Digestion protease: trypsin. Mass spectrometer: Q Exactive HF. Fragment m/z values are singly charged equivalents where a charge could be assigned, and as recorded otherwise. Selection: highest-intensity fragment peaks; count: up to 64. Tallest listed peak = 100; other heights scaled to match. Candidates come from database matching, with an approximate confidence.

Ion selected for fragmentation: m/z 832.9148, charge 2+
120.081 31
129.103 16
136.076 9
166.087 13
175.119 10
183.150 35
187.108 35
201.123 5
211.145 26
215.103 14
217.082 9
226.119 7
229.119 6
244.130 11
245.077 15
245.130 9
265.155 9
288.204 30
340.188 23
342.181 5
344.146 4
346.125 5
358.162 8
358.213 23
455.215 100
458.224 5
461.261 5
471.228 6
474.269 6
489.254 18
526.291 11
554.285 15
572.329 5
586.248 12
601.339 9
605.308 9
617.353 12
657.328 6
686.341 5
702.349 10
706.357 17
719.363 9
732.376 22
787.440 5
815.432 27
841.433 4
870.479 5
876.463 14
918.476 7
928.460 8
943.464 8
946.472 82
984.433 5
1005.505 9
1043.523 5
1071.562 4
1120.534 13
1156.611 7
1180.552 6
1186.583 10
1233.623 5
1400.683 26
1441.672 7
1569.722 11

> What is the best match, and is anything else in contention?
- DVDKPFLMPIEDVF (confidence 0.99)

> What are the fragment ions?
- y1, 166.087
- y2, 265.155
- y6, 719.363
- b2, 215.103
- b4, 458.224
- b6, 702.349
- b7, 815.432
- b8, 946.472
- b9, 1043.523
- b10, 1156.611
- b12, 1400.683
- b8-H2O, 928.460
- a2, 187.108
- a7, 787.440
- a8, 918.476
- PIE internal, 340.188
- EDV internal, 344.146
- IED internal, 358.162
- PFL internal, 358.213
- PIED internal, 455.215
- MPIE internal, 471.228
- PFLM internal, 489.254
- PIEDV internal, 554.285
- imm F, 120.081